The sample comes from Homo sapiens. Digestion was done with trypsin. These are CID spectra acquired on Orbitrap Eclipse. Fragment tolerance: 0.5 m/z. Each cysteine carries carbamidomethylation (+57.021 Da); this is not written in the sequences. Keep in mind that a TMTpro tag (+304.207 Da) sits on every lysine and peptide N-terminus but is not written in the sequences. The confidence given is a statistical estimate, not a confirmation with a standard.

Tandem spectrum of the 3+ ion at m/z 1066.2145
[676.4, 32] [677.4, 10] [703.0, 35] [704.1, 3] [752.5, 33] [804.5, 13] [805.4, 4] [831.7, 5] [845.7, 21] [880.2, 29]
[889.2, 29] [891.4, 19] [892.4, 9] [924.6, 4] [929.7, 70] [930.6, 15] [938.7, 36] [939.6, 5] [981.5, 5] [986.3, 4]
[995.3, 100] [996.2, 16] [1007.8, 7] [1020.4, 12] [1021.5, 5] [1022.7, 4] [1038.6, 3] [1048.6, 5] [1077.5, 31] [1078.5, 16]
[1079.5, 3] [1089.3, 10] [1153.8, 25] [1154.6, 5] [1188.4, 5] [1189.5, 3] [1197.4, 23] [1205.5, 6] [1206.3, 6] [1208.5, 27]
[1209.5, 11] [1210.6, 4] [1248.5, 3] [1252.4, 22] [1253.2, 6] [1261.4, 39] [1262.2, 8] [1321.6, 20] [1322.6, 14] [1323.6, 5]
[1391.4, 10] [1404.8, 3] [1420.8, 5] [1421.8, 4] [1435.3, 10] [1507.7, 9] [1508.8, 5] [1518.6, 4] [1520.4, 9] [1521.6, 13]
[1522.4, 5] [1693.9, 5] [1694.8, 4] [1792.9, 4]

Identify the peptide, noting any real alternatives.
EKEFFDVWSVLMGESQPYSGPR
How sure: almost certain
Could also be: none

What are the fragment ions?
676.4 y6
677.4 y6 isotope
703.0 b6++
752.5 b7++
804.5 y7
805.4 y7 isotope
845.7 b8++
880.2 b9-H2O++
889.2 b9++
891.4 y8
892.4 y8 isotope
938.7 b10++
995.3 b11++
1020.4 y9
1021.5 y9 isotope
1077.5 y10
1078.5 y10 isotope
1089.3 b13++
1153.8 b14++
1197.4 b15++
1208.5 y11
1209.5 y11 isotope
1252.4 b16-H2O++
1261.4 b16++
1321.6 y12
1322.6 y12 isotope
1391.4 b18++
1404.8 b6
1420.8 y13
1421.8 y13 isotope
1507.7 y14
1508.8 y14 isotope
1693.9 y15
1694.8 y15 isotope
1792.9 y16